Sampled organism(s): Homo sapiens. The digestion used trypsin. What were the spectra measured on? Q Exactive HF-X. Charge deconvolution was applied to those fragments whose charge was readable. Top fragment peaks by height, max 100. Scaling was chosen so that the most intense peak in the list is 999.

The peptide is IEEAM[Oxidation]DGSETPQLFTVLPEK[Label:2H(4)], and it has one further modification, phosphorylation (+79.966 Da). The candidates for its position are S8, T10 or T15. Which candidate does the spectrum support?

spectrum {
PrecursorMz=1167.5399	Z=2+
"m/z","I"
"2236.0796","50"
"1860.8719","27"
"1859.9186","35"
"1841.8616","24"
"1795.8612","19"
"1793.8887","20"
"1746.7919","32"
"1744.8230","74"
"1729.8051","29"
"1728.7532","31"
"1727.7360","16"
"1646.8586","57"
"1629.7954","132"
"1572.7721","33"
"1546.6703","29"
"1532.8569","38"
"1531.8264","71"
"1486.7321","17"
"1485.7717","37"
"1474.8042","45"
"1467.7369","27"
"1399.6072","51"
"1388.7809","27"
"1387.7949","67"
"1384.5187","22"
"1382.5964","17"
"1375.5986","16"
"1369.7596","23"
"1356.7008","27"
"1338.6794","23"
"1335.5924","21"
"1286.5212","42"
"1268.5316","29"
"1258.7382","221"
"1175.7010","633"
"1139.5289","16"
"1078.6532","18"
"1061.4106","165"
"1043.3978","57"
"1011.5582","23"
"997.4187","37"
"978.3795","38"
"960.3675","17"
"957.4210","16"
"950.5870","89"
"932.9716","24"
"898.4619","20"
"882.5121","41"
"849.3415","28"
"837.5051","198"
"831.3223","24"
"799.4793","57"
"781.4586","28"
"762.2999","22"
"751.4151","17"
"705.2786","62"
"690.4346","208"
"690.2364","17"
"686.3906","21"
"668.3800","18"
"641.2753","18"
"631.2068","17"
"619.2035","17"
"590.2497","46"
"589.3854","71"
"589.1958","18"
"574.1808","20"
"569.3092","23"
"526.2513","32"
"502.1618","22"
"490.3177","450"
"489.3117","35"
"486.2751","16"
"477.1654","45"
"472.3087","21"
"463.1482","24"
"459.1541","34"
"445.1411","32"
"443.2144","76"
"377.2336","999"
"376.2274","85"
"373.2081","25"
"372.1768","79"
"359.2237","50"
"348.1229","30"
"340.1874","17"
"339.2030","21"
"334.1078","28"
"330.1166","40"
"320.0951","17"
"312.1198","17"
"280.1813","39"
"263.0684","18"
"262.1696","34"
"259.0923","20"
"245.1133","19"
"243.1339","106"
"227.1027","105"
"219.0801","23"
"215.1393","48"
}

The modification lies on T10, hence IEEAM[Oxidation]DGSET[Phospho]PQLFTVLPEK[Label:2H(4)]. The site that agrees with b8 at 849.3415, b9 at 978.3795 and y12 at 1485.7717 is T10 and not S8. ion(s): y6 at 690.4346, y7 at 837.5051 and y10 at 1175.7010 | fits: T10 | does not fit: T15.

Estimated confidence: 0.99
Peak assignments: [(215.1393, "a2"), (219.0801, "int(AM[Oxidation])"), (227.1027, "int(PE)"), (243.1339, "b2"), (259.0923, "int(EE)"), (262.1696, "y2-H2O"), (263.0684, "int(M[Oxidation]D)"), (280.1813, "y2"), (334.1078, "int(AM[Oxidation]D)"), (339.2030, "int(PQL)"), (340.1874, "int(LPE)"), (348.1229, "int(EAM[Oxidation])"), (359.2237, "y3-H2O"), (372.1768, "b3"), (377.2336, "y3"), (443.2144, "b4"), (463.1482, "int(EAM[Oxidation]D)"), (472.3087, "y4-H2O"), (477.1654, "int(EEAM[Oxidation])"), (486.2751, "int(PQLF)"), (490.3177, "y4"), (526.2513, "b5-CH4SO"), (589.3854, "y5"), (590.2497, "b5"), (641.2753, "b6-CH4SO"), (686.3906, "int(PQLFTV)"), (690.4346, "y6"), (705.2786, "b6"), (762.2999, "b7"), (831.3223, "b8-H2O"), (837.5051, "y7"), (849.3415, "b8"), (932.9716, "y17-H3PO4^2"), (950.5870, "y8"), (960.3675, "b9-H2O"), (978.3795, "b9"), (1061.4106, "b10-H3PO4"), (1078.6532, "y9"), (1175.7010, "y10"), (1258.7382, "y11-H3PO4"), (1286.5212, "b12-H3PO4"), (1356.7008, "y11"), (1387.7949, "y12-H3PO4"), (1399.6072, "b13-H3PO4"), (1467.7369, "y12-H2O"), (1474.8042, "y13-H3PO4"), (1485.7717, "y12"), (1531.8264, "y14-H3PO4"), (1546.6703, "b14-H3PO4"), (1572.7721, "y13"), (1629.7954, "y14"), (1646.8586, "y15-H3PO4"), (1744.8230, "y15"), (1746.7919, "b16-H3PO4"), (1793.8887, "y16-H3PO4")]